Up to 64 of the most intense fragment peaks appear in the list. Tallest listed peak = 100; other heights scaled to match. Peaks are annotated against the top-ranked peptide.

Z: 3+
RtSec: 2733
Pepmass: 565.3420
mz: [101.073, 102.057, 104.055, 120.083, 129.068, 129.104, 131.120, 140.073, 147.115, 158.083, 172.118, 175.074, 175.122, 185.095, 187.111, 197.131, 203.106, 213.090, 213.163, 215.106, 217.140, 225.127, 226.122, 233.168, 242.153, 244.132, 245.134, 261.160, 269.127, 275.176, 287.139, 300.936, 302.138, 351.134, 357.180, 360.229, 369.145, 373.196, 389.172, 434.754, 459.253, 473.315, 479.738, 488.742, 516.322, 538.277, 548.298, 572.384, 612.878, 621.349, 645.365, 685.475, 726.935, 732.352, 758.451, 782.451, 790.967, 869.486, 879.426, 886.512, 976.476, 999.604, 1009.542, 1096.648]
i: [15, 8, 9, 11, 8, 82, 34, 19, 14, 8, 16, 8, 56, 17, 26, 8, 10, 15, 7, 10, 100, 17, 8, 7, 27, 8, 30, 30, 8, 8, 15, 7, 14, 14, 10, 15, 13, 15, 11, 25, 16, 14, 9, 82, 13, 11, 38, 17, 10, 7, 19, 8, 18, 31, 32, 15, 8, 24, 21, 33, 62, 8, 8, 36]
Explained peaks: y(1)-H2O (129.104) | y(10) (1096.648) | y(2) (261.160) | b(2) (242.153) | y(13) 2+ (726.935) | b(2)-NH3 (225.127) | y(5) (572.384) | y(14)-NH3 2+ (782.451) | immonium Q (101.073) | y(3) (360.229) | y(4) (473.315) | y(1) (147.115) | b(3) (357.180) | y(11) 2+ (612.878) | y(14) 2+ (790.967) | y(2)-NH3 (244.132) | immonium E (102.057) | y(9) (999.604) | y(6) (685.475) | b(9) (1009.542)
Putative IDs:
  LQDLKPNAEIVLVNK - 99%
Formula: C76H132N20O23
Theoretical neutral mass: 1692.9774 Da
Mass error: +15.8 ppm
Probable co-eluting peptide: MIQLELQQK (2+), giving b(2) (245.134) | y(2) (275.176) | b(3) (373.196) | y(4) (516.322) | y(5) (645.365) | y(6) (758.451) | y(7) (886.512)

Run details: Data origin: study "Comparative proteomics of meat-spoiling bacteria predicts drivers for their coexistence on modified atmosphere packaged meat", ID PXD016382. The peptides come from proteins digested with trypsin. Acquisition details: instrument Q Exactive HF-X, fragmentation HCD.